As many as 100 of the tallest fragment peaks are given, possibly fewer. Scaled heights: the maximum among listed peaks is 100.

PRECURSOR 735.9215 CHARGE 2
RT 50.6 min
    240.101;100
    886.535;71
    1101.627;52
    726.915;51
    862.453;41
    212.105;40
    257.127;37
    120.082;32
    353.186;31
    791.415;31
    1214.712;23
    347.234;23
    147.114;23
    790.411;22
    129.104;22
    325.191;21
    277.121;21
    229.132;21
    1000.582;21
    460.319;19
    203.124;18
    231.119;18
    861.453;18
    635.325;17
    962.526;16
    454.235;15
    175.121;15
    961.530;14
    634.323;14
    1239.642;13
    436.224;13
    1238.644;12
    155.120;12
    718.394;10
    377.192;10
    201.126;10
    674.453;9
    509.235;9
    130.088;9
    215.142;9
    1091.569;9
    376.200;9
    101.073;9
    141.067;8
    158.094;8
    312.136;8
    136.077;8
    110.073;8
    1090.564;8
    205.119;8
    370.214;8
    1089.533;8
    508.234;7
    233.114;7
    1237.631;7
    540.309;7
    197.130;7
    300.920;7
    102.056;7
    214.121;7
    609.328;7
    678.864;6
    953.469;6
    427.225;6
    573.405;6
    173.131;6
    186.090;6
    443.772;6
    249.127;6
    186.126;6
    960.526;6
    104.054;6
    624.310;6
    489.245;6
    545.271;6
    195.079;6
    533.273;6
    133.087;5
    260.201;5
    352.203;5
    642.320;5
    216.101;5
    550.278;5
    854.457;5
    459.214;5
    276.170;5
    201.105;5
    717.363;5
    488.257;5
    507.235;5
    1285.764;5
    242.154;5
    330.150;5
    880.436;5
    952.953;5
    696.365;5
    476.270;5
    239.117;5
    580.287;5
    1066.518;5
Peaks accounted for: 147.114: y1 | 260.201: y2 | 347.234: y3 | 460.319: y4 | 573.405: y5 | 674.453: y6 | 886.535: y8 | 443.772: y8++ | 1000.582: y9 | 1101.627: y10 | 1214.712: y11 | 1285.764: y12 | 186.090: b1 | 257.127: b2 | 370.214: b3 | 129.104: y1-H2O | 130.088: y1-NH3 | 239.117: b2-H2O | 240.101: b2-NH3 | 352.203: b3-H2O | 353.186: b3-NH3 | 454.235: b4-NH3 | 880.436: b8-H2O | 158.094: a1 | 229.132: a2 | 726.915: precursor-H2O++ | 173.131: IS-CO internal | 197.130: IT-H2O internal | 201.126: IS internal | 212.105: NP internal | 215.142: IT internal | 216.101: TN internal | 427.225: PDTI internal | 540.309: PDTII internal | 101.073: immonium Q
Candidates, best first:
1) [Carbamidomethyl]-QAITNPDTIISIK	0.55

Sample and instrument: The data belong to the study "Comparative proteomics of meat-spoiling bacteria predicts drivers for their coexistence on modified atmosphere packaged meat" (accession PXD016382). Experimental condition: material: bacterial cells; medium: meat simulation medium; time: exponential growth phase. Protease used: trypsin. These are HCD spectra acquired on Q Exactive HF-X.